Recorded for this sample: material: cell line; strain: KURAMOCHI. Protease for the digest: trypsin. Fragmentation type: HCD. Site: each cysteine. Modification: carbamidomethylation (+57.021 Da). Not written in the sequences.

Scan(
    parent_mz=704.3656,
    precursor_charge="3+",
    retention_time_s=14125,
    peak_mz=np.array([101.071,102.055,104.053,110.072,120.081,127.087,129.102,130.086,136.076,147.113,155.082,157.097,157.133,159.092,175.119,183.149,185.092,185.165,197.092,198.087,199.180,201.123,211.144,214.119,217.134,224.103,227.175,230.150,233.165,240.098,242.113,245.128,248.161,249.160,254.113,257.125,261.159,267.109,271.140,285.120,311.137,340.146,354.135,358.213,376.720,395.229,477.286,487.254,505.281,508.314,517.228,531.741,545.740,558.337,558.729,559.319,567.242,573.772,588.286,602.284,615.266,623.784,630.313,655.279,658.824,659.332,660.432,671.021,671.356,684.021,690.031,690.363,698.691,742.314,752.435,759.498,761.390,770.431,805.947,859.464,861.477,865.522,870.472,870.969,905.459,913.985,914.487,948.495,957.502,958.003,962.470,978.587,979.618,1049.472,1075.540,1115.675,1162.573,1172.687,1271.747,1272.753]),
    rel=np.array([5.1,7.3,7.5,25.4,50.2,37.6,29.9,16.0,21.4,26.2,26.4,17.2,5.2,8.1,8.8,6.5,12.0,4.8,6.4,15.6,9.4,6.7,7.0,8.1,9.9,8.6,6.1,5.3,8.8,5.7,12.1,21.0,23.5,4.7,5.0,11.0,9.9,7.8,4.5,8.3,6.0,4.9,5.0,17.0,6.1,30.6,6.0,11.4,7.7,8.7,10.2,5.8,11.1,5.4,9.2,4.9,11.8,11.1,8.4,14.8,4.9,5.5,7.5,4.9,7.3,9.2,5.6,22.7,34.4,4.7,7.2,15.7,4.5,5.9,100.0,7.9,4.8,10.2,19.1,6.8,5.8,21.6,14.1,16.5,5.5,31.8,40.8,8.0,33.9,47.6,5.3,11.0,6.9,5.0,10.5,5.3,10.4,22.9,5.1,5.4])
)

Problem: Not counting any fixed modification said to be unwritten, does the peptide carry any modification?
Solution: Yes, the peptide carries carbamylation on the N-terminus.

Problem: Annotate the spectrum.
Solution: 102.06 is E immonium, 104.05 is M immonium, 110.07 is H immonium, 120.08 is F immonium, 129.10 is y1-H2O, 130.09 is y1-NH3, 147.11 is y1, 157.10 is VG internal, 183.15 is IP-CO internal, 185.09 is PS internal, 198.09 is b2, 199.18 is LI-CO internal, 211.14 is IP internal, 217.13 is PF-CO internal, 227.18 is LI internal, 230.15 is y2-H2O, 233.17 is FI-CO internal, 245.13 is PF internal, 248.16 is y2, 257.13 is a3, 261.16 is FI internal, 267.11 is b3-H2O, 285.12 is b3, 340.15 is AMH internal, 358.21 is IPF internal, 376.72 is y6²⁺, 395.23 is y3, 505.28 is PFIF internal, 508.31 is y4, 558.34 is y9²⁺, 567.24 is b11²⁺, 623.78 is b12²⁺, 671.02 is y18³⁺, 671.36 is y18³⁺ 13C, 698.69 is precursor-NH3³⁺, 752.44 is y6, 770.43 is y13²⁺, 805.95 is y14²⁺, 861.48 is y15-H2O²⁺, 865.52 is y7, 870.47 is y15²⁺, 870.97 is y15²⁺ 13C, 905.46 is y16-NH3²⁺, 913.99 is y16²⁺, 914.49 is y16²⁺ 13C, 948.50 is y17-H2O²⁺, 957.50 is y17²⁺, 958.00 is y17²⁺ 13C, 1115.68 is y9, 1172.69 is y10, 1271.75 is y11, 1272.75 is y11 13C

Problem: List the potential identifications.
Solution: [+43.0058]-GPSSEAMHVGHLIPFIFTK [0.99]